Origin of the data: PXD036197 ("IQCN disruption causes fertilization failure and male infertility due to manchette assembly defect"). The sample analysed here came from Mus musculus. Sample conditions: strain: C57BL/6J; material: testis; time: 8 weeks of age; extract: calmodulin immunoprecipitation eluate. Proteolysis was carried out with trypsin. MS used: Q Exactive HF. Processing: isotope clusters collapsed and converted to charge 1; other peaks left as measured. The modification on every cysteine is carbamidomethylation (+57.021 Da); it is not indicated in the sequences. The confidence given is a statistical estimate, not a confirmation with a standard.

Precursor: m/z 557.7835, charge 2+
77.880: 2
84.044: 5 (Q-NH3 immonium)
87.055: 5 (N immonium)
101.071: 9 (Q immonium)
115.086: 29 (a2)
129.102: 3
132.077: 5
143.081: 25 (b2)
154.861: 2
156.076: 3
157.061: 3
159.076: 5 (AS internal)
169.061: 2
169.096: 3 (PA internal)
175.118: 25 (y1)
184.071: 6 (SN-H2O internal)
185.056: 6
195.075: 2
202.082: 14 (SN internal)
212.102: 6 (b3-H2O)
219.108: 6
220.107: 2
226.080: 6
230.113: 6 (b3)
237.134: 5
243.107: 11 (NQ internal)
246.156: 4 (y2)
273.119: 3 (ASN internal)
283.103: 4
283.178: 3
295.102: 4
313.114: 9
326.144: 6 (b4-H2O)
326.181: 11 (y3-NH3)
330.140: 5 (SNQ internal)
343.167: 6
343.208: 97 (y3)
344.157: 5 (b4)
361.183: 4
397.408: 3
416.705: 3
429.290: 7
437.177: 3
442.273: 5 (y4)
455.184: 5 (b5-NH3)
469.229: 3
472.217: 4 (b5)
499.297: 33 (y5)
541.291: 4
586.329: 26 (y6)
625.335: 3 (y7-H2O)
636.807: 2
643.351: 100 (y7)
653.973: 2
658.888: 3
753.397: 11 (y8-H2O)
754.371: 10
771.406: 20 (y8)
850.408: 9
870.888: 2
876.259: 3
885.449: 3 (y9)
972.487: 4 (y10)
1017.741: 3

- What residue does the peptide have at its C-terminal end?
  Arginine (R)

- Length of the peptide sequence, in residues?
  Peptide length = 12 residues.

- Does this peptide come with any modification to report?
  The answer is no.

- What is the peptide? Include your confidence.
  {"AASNQGSGVPAR": "99%"}